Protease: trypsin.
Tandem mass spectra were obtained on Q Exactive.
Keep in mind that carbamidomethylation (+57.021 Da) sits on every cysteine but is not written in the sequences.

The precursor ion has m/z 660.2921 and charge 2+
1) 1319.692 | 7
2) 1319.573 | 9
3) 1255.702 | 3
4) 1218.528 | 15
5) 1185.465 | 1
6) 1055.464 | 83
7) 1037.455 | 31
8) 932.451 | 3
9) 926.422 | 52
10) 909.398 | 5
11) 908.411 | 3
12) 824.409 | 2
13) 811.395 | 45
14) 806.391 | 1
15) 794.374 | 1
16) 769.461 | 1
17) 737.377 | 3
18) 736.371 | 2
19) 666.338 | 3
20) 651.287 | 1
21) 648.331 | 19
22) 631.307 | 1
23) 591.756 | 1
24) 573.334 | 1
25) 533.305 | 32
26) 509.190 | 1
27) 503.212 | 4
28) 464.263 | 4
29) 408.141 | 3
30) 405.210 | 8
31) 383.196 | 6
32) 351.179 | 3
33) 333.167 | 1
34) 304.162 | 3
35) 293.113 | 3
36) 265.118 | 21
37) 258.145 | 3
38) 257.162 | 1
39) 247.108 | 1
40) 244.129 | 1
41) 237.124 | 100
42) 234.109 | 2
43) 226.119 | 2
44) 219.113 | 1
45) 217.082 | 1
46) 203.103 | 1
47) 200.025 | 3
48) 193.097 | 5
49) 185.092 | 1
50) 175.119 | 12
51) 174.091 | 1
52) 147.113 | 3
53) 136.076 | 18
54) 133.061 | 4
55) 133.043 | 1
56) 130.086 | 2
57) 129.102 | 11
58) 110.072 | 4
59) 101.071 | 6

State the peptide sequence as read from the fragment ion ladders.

The neutral mass calculated from the precursor m/z 660.2921 and charge 2+ is 1318.570 Da.

y series | from C-terminus | start H2O + H+ (19.018):
y1 175.119: +156.101 = R
y2 304.162: +129.043 = E
y3 405.210: +101.048 = T
y4 533.305: +128.095 = K
y5 648.331: +115.026 = D
y6 811.395: +163.064 = Y
y7 926.422: +115.027 = D
y8 1055.464: +129.042 = E
y9 1218.528: +163.064 = Y
From the last y ion up to MH+: 101.05 = T

b series, read from the N-terminus, starting from a proton (1.007):
b2 265.118: +264.111 = a mass that would fit T + Y
b4 509.190: +244.072 = a mass that would fit D + E, or M(+15.99) + P

Match: TYEDYDKTER, calculated mass 1318.568 Da.

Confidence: 0.99
Interpreted peaks:
ion	m/z
imm Y	136.076
y1	175.119
a2	237.124
internal DK	244.129
b2-H2O	247.108
b2	265.118
internal YE	293.113
y2	304.162
y3	405.210
internal YED	408.141
b4	509.190
y4	533.305
y5-NH3	631.307
y5	648.331
parent-H2O(2+)	651.287
y6-NH3	794.374
y6	811.395
y7-H2O	908.411
y7-NH3	909.398
y7	926.422
y8-H2O	1037.455
y8	1055.464
y9	1218.528
parent	1319.573